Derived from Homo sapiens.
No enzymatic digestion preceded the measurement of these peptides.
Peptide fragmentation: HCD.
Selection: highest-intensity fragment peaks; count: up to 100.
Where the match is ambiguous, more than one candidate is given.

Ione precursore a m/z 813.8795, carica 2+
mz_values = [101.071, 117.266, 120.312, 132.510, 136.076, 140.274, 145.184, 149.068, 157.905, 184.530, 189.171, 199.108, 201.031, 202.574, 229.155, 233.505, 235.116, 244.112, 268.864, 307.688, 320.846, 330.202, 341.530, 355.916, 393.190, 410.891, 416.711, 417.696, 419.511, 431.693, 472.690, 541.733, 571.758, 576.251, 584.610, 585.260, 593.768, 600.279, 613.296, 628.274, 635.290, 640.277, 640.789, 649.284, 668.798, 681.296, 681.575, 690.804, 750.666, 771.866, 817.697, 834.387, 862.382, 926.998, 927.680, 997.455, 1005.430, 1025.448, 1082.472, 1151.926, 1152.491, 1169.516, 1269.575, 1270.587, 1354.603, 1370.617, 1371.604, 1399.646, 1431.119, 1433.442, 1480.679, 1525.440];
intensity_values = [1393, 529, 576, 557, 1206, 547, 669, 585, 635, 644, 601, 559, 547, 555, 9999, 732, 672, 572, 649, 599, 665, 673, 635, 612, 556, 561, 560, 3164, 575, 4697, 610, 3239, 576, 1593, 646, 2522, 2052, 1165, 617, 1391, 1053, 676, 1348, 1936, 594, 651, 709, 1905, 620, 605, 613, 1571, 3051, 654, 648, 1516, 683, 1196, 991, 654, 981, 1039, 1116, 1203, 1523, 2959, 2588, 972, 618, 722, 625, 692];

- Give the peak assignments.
  101.07 is Imm-Q; 136.08 is Imm-Y; 199.11 is internal TP; 229.16 is y2; 330.20 is y3; 431.69 is b8^2; 541.73 is b10^2; 576.25 is b11-H2O^2; 585.26 is b11^2; 600.28 is a6; 628.27 is b6; 640.28 is b12-H2O^2; 649.28 is b12^2; 690.80 is b13-H2O^2; 834.39 is a8; 862.38 is b8; 997.46 is a9; 1025.45 is b9; 1082.47 is b10; 1152.49 is b11-NH3; 1169.52 is b11

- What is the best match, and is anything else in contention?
  (-17.03)-QDGSRTPHYGSQTPL
Conf.: 99%

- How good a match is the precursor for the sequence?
  The mass error is +0.6 ppm, as the calculated m/z is 813.8790.

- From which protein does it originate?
  Transcription elongation factor SPT5 (SUPT5H, O00267), residues 794 to 808.

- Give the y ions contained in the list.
  y2 and y3.

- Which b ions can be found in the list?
  b6, b8, b9, b10, b11 and b12.